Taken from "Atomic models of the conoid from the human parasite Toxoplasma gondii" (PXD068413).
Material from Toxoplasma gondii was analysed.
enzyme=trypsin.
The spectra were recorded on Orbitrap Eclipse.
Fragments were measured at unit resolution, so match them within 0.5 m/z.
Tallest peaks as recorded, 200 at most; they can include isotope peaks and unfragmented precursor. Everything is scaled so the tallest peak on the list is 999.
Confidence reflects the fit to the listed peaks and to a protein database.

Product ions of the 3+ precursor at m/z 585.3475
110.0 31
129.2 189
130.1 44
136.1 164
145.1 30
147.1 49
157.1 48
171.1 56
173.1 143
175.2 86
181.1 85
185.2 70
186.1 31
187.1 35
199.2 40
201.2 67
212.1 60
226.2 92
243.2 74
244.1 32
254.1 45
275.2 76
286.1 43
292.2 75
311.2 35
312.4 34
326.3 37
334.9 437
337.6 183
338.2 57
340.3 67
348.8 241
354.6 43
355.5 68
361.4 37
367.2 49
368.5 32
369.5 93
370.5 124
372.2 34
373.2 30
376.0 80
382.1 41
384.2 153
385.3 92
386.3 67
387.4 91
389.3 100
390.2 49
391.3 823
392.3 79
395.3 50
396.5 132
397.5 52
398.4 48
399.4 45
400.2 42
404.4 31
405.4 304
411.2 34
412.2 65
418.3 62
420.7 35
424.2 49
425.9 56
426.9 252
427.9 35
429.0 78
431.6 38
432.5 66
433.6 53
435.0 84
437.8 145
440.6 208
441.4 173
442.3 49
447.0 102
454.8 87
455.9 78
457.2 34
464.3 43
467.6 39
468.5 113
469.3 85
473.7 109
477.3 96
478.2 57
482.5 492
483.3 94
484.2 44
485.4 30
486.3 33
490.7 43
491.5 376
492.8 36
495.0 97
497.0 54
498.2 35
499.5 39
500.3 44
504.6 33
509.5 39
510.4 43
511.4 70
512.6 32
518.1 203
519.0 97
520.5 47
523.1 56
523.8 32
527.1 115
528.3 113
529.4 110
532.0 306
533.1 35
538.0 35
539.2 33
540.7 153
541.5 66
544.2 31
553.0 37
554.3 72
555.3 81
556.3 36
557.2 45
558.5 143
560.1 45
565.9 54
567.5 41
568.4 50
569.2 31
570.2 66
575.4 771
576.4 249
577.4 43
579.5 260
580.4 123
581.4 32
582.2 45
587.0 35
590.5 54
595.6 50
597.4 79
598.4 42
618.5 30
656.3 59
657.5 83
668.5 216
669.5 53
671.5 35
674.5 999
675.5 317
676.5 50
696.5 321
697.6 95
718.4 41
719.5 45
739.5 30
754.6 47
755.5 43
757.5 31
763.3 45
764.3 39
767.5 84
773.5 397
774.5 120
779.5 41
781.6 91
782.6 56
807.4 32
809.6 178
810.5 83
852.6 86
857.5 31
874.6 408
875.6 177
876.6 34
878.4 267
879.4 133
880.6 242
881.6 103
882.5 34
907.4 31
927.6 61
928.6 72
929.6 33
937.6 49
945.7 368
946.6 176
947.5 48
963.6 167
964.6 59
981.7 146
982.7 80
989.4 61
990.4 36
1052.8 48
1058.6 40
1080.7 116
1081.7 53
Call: TKRPNVLATVVGENKK
Estimated confidence: 99%
Modifications: none | Elemental formula: C76H136N24O23 | Mass error: -0.2 ppm | Explained intensity: 41% | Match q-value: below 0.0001 | From protein: Serine aminopeptidase S33 domain-containing protein (TGME49_286580, S8F5C0) | Protein positions: 428-443 | Residues the ladder does not order: T1-N5, G12-E13
Ion assignments: 129.2 [y1-H2O] | 275.2 [y2] | 348.8 [b6++] | 387.4 [y7++] | 389.3 [y3] | 405.4 [b7++] | 437.8 [y8++] | 482.5 [b9-H2O++] | 491.5 [b9++] | 532.0 [b10-H2O++] | 575.4 [y5] | 576.4 [y5 iso1] | 597.4 [b5] | 657.5 [y6-NH3] | 668.5 [a6] | 674.5 [y6] | 675.5 [y6 iso1] | 696.5 [b6] | 697.6 [b6 iso1] | 773.5 [y7] | 774.5 [y7 iso1] | 781.6 [a7] | 809.6 [b7] | 810.5 [b7 iso1] | 874.6 [y8] | 875.6 [y8 iso1] | 880.6 [b8] | 881.6 [b8 iso1] | 945.7 [y9] | 946.6 [y9 iso1] | 963.6 [b9-H2O] | 981.7 [b9] | 982.7 [b9 iso1] | 1080.7 [b10] | 1081.7 [b10 iso1]